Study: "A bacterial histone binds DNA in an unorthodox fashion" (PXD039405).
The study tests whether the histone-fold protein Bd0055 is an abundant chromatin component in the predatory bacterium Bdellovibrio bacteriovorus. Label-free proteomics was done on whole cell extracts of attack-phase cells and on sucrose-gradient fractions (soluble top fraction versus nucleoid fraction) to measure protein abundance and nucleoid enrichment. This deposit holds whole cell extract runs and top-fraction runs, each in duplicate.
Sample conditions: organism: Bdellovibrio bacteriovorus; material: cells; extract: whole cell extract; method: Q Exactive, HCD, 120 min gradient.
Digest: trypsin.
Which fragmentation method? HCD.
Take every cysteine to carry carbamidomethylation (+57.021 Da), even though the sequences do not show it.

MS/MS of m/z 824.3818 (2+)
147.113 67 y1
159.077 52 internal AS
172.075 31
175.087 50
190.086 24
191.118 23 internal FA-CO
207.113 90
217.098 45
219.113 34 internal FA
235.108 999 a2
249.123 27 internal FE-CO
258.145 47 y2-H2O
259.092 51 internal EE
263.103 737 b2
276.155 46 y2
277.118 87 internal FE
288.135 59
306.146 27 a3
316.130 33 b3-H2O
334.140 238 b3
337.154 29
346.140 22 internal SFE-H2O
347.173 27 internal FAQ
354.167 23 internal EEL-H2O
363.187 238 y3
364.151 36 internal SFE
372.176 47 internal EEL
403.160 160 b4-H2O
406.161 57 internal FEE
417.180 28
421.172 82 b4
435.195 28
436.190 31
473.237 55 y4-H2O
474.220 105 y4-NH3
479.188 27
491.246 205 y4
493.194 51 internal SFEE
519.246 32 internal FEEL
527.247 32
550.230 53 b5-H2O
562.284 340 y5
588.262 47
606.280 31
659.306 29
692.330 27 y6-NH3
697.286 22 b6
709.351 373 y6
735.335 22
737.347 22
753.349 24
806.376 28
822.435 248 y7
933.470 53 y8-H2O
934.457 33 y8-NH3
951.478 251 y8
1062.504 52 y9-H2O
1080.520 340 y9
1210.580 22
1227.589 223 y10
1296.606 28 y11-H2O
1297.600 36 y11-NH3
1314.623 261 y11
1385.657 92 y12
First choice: DFASFEELFAQSEK, 99%
Mods: none; Formula: C75H106N16O26; Matched intensity: 90%; Neutral mass: 1646.749 Da; Residues the ladder does not order: D1-F2